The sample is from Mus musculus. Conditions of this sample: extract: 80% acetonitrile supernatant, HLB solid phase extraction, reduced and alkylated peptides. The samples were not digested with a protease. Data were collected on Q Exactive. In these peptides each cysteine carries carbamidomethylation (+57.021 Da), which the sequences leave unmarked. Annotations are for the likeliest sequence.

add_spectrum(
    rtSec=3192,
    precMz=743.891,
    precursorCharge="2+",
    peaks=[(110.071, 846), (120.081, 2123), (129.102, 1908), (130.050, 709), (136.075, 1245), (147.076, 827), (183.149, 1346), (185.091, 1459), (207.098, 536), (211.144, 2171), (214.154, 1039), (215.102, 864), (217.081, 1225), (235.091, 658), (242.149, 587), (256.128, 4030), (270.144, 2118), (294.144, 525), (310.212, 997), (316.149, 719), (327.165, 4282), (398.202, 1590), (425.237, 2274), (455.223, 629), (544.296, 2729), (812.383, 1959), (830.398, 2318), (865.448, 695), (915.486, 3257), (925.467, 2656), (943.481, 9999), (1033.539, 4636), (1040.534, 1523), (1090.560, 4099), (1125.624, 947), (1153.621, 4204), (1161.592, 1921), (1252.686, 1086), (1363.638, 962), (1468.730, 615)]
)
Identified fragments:
y(2)	235.091
y(5)	544.296
b(7)	830.398
b(8)	943.481
b(9)	1040.534
b(10)	1153.621
b(11)	1252.686
y(2)-H2O	217.081
y(3)-H2O	316.149
b(7)-H2O	812.383
b(8)-H2O	925.467
a(8)	915.486
a(10)	1125.624
int(PLV)	310.212
int(PLVD)	425.237
Peptide matches:
1) RETNLESLPLVDT, good, 90%
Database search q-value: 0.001
Protein: Vimentin (Vim, P20152)
Position in protein: 424-436
Protein's organism: Mus musculus
Order taken from the database: R1-S7, D12-T13